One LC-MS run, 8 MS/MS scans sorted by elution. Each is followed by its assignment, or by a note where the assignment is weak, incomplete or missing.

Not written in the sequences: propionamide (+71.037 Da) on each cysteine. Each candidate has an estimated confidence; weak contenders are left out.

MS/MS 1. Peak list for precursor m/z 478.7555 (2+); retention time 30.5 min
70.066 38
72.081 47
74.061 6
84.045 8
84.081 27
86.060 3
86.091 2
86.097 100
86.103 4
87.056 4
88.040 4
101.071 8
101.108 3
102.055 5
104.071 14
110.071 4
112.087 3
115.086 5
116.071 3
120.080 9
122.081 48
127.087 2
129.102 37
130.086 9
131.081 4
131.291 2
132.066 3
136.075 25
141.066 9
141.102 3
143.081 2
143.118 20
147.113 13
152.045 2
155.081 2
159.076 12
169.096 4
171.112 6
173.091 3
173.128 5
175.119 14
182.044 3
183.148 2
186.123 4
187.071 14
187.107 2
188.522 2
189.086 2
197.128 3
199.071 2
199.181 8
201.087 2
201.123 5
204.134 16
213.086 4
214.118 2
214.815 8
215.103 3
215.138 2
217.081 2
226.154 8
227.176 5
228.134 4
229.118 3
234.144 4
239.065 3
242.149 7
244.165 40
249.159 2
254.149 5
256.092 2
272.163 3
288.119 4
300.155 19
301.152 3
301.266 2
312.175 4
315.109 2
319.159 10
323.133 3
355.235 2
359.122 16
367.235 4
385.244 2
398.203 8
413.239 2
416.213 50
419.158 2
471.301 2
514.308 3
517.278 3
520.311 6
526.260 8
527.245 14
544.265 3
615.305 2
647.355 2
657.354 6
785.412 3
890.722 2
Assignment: ADLLQPN[Deamidated]GK (99%)
Annotated peaks: 147.113 y_1 +K; 204.134 y_2 +G; 319.159 y_3 +N[Deamidated]; 416.213 y_4 +P; 657.354 y_6 +LQ; 187.071 b_2 +AD; 300.155 b_3 +L; 413.239 b_4 +L; 129.102 y_1-18; 130.086 y_1-17; 186.123 y_2-18; 187.107 y_2-17; 301.152 y_3-18; 398.203 y_4-18; 527.245 y_5-17; 159.076 a_2; 272.163 a_3; 385.244 a_4; 355.235 internal LLQ; 70.066 P immonium; 84.045 Q-17 immonium; 84.081 K-17 immonium; 86.097 L/I immonium; 88.040 D immonium; 101.071 Q immonium; 101.108 K immonium

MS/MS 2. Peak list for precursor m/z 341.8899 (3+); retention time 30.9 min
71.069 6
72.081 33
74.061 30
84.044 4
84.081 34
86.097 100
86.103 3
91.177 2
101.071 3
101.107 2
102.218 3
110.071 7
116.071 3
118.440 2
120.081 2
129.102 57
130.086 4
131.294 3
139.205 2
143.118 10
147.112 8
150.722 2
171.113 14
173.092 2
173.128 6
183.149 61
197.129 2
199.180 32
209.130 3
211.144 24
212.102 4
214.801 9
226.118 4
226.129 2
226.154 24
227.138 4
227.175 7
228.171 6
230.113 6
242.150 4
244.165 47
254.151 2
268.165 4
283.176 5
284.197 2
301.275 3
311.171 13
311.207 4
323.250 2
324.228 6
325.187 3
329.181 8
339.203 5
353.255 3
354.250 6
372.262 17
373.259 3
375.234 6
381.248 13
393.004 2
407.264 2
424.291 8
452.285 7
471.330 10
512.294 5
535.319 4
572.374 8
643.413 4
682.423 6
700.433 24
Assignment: PLLGATVKPK (99%)
Annotated peaks: 147.112 y_1 +K; 74.061 y_1^2; 244.165 y_2 +P; 372.262 y_3 +K; 471.330 y_4 +V; 572.374 y_5 +T; 643.413 y_6 +A; 700.433 y_7 +G; 407.264 y_8^2 +L; 211.144 b_2 +PL; 324.228 b_3 +L; 381.248 b_4 +G; 452.285 b_5 +A; 129.102 y_1-18; 130.086 y_1-17; 226.154 y_2-18; 227.138 y_2-17; 354.250 y_3-18; 682.423 y_7-18; 535.319 b_6-18; 183.149 a_2; 353.255 a_4; 424.291 a_5; 143.118 internal LG-28; 171.113 internal LG; 173.092 internal AT; 199.180 internal LL-28; 212.102 internal GAT-18; 227.175 internal LL; 228.171 internal VK; 230.113 internal GAT; 242.150 internal LGA; 284.197 internal LLG; 329.181 internal GATV; 72.081 V immonium; 84.081 K-17 immonium; 86.097 L/I immonium; 101.107 K immonium

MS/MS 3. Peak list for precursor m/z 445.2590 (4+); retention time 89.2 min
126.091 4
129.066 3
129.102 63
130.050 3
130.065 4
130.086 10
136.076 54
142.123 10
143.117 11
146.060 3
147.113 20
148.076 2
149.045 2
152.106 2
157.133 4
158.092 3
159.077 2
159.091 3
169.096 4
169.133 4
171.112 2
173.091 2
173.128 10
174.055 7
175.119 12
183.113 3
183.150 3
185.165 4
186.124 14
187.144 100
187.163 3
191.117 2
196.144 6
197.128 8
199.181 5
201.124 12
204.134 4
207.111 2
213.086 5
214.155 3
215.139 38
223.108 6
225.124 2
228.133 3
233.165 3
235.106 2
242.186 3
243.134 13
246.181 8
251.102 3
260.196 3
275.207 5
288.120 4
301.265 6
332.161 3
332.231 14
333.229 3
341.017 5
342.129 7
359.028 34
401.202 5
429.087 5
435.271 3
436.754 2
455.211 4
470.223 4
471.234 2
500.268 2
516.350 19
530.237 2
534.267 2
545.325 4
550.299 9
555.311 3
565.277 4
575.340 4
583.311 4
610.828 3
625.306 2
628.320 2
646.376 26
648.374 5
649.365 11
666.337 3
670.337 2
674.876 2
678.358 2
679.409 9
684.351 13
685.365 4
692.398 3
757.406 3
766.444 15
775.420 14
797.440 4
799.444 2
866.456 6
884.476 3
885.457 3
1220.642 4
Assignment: TITLKPDELSYALGKK selected as M+1 (99%)
Annotated peaks: 147.113 y_1 +K; 275.207 y_2 +K; 332.231 y_3 +G; 516.350 y_5 +AL; 679.409 y_6 +Y; 766.444 y_7 +S; 1220.642 y_11; 610.828 y_11^2; 674.876 y_12^2 +K; 215.139 b_2 +TI; 129.102 y_1-18; 130.086 y_1-17; 197.128 b_2-18; 187.144 a_2; 342.129 internal PDE; 455.211 internal PDEL; 470.223 internal KPDE; 136.076 Y immonium

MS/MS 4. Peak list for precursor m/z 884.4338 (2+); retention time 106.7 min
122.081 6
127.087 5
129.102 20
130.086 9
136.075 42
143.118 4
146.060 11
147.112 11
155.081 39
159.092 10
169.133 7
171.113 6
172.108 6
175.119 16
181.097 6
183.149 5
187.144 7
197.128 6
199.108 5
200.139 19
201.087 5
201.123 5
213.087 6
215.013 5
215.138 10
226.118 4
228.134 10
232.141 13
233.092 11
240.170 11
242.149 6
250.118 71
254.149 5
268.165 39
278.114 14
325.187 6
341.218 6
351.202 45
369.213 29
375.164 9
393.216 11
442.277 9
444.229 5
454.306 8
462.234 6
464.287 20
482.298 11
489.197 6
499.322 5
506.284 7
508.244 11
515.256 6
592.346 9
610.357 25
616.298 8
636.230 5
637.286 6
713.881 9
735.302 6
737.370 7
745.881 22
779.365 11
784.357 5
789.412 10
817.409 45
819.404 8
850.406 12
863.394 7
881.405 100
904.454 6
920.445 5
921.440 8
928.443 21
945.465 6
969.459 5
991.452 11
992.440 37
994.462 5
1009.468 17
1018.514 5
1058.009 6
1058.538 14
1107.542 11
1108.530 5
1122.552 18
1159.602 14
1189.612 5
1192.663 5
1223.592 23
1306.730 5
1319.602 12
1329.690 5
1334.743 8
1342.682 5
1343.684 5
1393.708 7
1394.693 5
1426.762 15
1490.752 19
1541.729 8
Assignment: unassigned

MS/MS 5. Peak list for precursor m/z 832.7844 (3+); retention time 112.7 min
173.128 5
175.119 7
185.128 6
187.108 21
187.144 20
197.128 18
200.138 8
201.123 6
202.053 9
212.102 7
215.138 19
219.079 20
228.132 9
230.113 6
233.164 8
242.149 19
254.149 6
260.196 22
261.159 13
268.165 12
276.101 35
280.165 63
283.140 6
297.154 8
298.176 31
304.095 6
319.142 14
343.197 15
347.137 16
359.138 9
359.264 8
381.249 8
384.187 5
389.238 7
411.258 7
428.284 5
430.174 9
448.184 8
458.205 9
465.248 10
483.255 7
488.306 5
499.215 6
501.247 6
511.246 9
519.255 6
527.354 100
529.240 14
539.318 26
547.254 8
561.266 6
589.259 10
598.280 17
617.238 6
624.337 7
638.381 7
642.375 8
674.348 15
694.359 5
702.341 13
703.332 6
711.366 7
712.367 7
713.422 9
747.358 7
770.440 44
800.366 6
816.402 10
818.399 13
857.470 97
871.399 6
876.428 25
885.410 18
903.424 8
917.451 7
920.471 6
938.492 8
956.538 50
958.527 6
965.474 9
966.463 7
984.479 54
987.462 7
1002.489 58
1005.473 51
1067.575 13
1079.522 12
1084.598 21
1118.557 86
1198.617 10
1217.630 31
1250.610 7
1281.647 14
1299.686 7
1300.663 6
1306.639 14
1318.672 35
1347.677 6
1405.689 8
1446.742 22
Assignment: IAAGE[Methyl]MLGGSTPVTLQVSGADPAVLK (75%)
Annotated peaks: 260.196 y_2 +LK; 359.264 y_3 +V; 527.354 y_5 +PA; 642.375 y_6 +D; 713.422 y_7 +A; 770.440 y_8 +G; 857.470 y_9 +S; 956.538 y_10 +V; 1084.598 y_11 +Q; 185.128 b_2 +IA; 1002.489 b_11; 1198.617 b_13 +PV; 1067.575 y_11-17; 984.479 b_11-18; 1281.647 b_14-18; 228.132 internal LGG; 268.165 internal PAV; 280.165 internal TPV-18; 298.176 internal TPV; 343.197 internal TLQ; 381.249 internal PAVL; 411.258 internal PVTL; 539.318 internal PVTLQ; 638.381 internal PVTLQV

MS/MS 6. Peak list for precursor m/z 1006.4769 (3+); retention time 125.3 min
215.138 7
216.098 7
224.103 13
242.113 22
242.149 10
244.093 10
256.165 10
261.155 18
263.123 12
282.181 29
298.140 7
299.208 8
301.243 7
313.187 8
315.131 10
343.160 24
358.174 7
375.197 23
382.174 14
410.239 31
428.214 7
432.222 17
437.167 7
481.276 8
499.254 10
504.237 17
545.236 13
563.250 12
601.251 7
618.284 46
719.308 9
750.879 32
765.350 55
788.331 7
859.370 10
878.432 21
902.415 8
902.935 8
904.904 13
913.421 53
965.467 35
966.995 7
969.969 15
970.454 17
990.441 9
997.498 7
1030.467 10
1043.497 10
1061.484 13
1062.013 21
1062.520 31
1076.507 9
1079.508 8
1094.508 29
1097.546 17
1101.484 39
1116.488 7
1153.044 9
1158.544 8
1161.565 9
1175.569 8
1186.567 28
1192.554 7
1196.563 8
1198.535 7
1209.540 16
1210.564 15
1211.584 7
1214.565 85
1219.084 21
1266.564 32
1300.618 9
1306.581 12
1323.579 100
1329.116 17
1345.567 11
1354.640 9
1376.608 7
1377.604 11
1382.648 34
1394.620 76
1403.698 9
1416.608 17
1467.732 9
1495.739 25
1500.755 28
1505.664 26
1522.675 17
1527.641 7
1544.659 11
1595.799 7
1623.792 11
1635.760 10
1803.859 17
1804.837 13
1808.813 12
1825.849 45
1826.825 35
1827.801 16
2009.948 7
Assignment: not identified

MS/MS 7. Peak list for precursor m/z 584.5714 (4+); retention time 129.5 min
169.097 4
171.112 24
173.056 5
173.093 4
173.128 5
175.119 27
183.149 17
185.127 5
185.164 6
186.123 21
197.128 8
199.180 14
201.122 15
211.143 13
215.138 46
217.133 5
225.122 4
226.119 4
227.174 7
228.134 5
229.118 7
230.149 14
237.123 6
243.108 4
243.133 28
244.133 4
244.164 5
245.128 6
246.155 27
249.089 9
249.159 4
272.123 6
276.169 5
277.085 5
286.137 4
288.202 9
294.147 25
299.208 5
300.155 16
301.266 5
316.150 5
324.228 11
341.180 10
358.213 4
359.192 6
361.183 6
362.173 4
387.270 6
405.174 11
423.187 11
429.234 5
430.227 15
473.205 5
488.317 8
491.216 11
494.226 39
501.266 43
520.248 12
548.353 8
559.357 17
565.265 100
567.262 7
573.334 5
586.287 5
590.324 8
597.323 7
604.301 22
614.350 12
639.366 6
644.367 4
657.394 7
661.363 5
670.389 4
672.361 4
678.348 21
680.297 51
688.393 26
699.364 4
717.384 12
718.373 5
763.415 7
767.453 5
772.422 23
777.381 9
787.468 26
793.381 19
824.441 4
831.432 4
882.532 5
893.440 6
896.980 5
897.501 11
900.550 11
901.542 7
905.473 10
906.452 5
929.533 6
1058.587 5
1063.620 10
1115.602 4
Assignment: GIEFKDSKPILISDLLAAEM[Oxidation]K selected as M+1 (99%)
Annotated peaks: 294.147 y_2 +M[Oxidation]K; 423.187 y_3 +E; 494.226 y_4 +A; 565.265 y_5 +A; 678.348 y_6 +L; 906.452 y_8 +DL; 171.112 b_2 +GI; 300.155 b_3 +E; 777.381 b_7; 905.473 b_8 +K; 1115.602 b_10 +PI; 772.422 b_14^2; 614.350 b_17^3 +LLA; 230.149 y_2-64; 359.192 y_3-64; 405.174 y_3-18; 430.227 y_4-64; 501.266 y_5-64; 763.415 b_14-18^2; 272.123 internal AAE; 316.150 internal ISD; 324.228 internal PIL; 429.234 internal LISD; 639.366 internal PILISD

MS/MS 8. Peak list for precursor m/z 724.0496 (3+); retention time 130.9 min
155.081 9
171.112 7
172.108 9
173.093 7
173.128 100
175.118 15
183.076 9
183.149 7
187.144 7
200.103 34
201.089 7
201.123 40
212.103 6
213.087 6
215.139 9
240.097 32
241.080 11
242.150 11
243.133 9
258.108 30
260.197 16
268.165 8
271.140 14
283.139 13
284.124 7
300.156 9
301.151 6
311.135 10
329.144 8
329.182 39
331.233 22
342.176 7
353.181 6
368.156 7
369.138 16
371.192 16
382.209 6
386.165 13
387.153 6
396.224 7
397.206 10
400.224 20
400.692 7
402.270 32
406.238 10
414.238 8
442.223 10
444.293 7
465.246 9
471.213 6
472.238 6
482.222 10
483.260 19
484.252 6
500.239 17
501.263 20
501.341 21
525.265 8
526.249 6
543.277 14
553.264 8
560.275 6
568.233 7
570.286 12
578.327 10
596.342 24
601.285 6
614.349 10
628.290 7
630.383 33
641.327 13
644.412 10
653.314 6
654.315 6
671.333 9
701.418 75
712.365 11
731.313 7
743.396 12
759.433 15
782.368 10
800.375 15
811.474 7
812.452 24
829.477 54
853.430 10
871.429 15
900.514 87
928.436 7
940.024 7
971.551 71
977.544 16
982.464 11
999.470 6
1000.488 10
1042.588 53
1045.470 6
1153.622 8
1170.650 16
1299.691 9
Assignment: SIQATLEQEQAAAQGE[Methyl]VAALK (70%)
Annotated peaks: 260.197 y_2 +LK; 331.233 y_3 +A; 402.270 y_4 +A; 501.341 y_5 +V; 701.418 y_7 +GE[Methyl]; 829.477 y_8 +Q; 900.514 y_9 +A; 971.551 y_10 +A; 1042.588 y_11 +A; 1170.650 y_12 +Q; 1299.691 y_13 +E; 201.123 b_2 +SI; 329.182 b_3 +Q; 400.224 b_4 +A; 501.263 b_5 +T; 614.349 b_6 +L; 743.396 b_7 +E; 1000.488 b_9 +QE; 811.474 y_8-18; 812.452 y_8-17; 406.238 y_8-18^2; 1153.622 y_12-17; 382.209 b_4-18; 483.260 b_5-18; 596.342 b_6-18; 173.128 a_2; 155.081 internal AT-18; 171.112 internal VA; 172.108 internal QA-28; 173.093 internal AT; 183.076 internal GE[Methyl]-18; 187.144 internal TL-28; 200.103 internal QA; 201.089 internal GE[Methyl]; 215.139 internal TL; 240.097 internal EQ-18; 242.150 internal IQ; 243.133 internal LE; 258.108 internal EQ; 271.140 internal QAA; 283.139 internal QAT-18; 300.156 internal GE[Methyl]V; 301.151 internal QAT; 311.135 internal EQA-18; 329.144 internal EQA; 342.176 internal QAAA; 353.181 internal LEQ-18; 368.156 internal QEQ-18; 369.138 internal EQE-18; 371.192 internal LEQ; 386.165 internal QEQ; 387.153 internal EQE; 414.238 internal IQAT; 472.238 internal TLEQ

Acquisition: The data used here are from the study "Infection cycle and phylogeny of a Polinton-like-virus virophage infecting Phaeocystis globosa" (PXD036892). The study isolates and characterises a virophage (PgVV-14T) that co-infects the alga Phaeocystis globosa together with the giant virus PgV-14T. Proteomics was done on purified viral particles, a virophage-only lysate, and infected versus control cells at early, middle and late infection (4, 6 and 8 h). Peptides were generated by digestion with trypsin. Which fragmentation method? HCD.